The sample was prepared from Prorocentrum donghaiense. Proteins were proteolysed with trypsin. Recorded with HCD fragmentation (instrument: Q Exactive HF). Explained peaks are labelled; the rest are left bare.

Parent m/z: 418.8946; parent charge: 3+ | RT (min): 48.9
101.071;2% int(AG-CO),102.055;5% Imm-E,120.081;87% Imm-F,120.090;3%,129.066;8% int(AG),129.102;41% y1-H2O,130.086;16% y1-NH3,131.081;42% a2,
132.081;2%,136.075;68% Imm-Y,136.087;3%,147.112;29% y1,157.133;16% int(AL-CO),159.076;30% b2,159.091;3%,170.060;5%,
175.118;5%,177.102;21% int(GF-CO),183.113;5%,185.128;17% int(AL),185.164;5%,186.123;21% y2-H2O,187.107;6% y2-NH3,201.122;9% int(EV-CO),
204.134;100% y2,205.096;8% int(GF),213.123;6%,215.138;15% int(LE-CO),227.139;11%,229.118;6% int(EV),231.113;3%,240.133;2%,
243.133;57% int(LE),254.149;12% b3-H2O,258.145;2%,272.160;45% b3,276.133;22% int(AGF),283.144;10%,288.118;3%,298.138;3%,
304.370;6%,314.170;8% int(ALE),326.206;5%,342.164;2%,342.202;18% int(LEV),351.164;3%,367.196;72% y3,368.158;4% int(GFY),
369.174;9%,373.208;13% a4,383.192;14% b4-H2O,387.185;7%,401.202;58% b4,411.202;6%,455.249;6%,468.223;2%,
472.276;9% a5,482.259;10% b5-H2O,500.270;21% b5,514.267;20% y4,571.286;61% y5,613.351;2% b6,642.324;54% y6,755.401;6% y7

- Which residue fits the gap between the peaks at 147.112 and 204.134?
  A residue mass of 57.021, that of glycine (G), matches the observed gap of 57.022.

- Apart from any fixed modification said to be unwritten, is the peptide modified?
  Nope.

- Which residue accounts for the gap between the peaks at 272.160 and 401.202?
  The peaks are 129.042 apart, matching glutamate (E) with residue mass 129.043.

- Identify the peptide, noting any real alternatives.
  #1 SALEVLAGFYGK	99%

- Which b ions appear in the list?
  b2, b3, b4, b5 and b6.